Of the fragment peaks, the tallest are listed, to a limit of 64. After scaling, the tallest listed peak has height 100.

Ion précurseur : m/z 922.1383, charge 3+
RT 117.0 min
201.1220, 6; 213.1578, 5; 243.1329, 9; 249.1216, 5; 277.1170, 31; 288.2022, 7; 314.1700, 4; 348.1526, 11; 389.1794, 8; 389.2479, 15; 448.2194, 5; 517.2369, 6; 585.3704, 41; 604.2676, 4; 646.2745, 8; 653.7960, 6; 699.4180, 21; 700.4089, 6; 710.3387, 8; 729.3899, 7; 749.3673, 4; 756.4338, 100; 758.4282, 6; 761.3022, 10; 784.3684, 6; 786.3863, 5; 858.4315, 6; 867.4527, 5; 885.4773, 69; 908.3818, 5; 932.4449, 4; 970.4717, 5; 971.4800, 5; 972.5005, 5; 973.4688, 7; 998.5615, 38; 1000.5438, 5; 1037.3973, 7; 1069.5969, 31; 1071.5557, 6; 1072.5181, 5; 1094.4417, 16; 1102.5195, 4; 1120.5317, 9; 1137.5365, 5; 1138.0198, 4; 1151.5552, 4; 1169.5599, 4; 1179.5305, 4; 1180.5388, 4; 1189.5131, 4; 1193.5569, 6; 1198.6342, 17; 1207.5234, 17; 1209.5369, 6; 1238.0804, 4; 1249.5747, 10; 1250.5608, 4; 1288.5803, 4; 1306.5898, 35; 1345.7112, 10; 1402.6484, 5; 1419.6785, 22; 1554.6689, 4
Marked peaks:
y2 +IR 288.2022
y3 +T 389.2479
y5 +PV 585.3704
y6 +N 699.4180
y7 +G 756.4338
y8 +E 885.4773
y9 +L 998.5615
y10 +A 1069.5969
y11 +E 1198.6342
y12 +F 1345.7112
b2 +VL 213.1578
b6 729.3899
b7 +E 858.4315
b8 +D 973.4688
b9 +F 1120.5317
b10 +E 1249.5747
b11 +G 1306.5898
b12 +L 1419.6785
y20-H2O++ 1137.5365
b9-H2O 1102.5195
b11-H2O 1288.5803
b12-NH3 1402.6484
VT internal 201.1220
LE internal 243.1329
FE-CO internal 249.1216
FE internal 277.1170
EAL internal 314.1700
FEA internal 348.1526
PYQ internal 389.1794
PYQQ internal 517.2369
Sequences that fit: {"VLPYQQEDFEGLFEALEGNPVTIR": "90%"}
Calculated monoisotopic mass: 2763.3756 Da | Mass error: +6.3 ppm | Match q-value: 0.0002 | Order not fixed by the main ion series: V1-L2, P3-Q6, P20-V21, I23-R24

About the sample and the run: Digested with trypsin.